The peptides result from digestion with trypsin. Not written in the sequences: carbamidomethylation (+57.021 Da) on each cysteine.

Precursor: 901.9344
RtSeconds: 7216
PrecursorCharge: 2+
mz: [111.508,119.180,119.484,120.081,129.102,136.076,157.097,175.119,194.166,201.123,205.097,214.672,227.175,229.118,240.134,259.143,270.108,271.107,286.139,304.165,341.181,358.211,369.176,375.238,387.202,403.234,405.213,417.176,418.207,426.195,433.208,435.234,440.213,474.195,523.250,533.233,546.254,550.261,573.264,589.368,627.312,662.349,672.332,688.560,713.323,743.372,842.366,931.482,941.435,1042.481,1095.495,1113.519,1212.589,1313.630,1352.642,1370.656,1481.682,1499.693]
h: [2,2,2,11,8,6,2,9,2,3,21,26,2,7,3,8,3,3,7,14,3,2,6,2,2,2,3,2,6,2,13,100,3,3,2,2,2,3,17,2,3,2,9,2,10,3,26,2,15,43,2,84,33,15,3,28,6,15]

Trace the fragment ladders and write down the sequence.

The 2+ precursor ion, m/z 901.9344, has neutral mass 1801.854 Da.

y ladder, starting at 19.018 for water plus a proton, read from the C-terminus:
y1 175.119: +156.101 = R
y3 435.234: +260.115 = a mass that would fit L/I + M(+15.99), or P + Y
y4 550.261: +115.027 = D
y5 713.323: +163.062 = Y
y6 842.366: +129.043 = E
y7 941.435: +99.069 = V
y8 1042.481: +101.046 = T
y9 1113.519: +71.038 = A
y10 1212.589: +99.070 = V
y11 1313.630: +101.041 = T
y12 1370.656: +57.026 = G
y13 1499.693: +129.037 = E
From the final y ion to the whole peptide (MH+): 303.17 = a mass that would fit F + R

b series, N-terminal end first, starting from the mass of a proton (1.007):
b2 205.097: +204.090 = a mass that would fit F + G
b3 304.165: +99.068 = V
b4 433.208: +129.043 = E

That gives [204.090]VEGTVATVEYD[260.115]R; these steps do not settle the rest.

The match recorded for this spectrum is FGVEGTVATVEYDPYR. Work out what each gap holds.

204.090 = FG (calculated 204.090)
260.115 = PY (calculated 260.116)
The whole peptide comes to 1801.852 Da, against 1801.854 measured.

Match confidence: confident
Ion assignments: 120.081 [F immonium] | 129.102 [internal GV-CO] | 136.076 [Y immonium] | 157.097 [internal GV] | 175.119 [y1+] | 201.123 [internal TV] | 205.097 [b2+] | 229.118 [internal VE] | 286.139 [internal GVE] | 304.165 [b3+] | 405.213 [a4+] | 418.207 [y3-NH3+] | 433.208 [b4+] | 435.234 [y3+] | 533.233 [y4-NH3+] | 550.261 [y4+] | 573.264 [b6-H2O+] | 672.332 [b7-H2O+] | 713.323 [y5+] | 743.372 [b8-H2O+] | 842.366 [y6+] | 941.435 [y7+] | 1042.481 [y8+] | 1113.519 [y9+] | 1212.589 [y10+] | 1313.630 [y11+] | 1352.642 [y12-H2O+] | 1370.656 [y12+] | 1481.682 [y13-H2O+] | 1499.693 [y13+]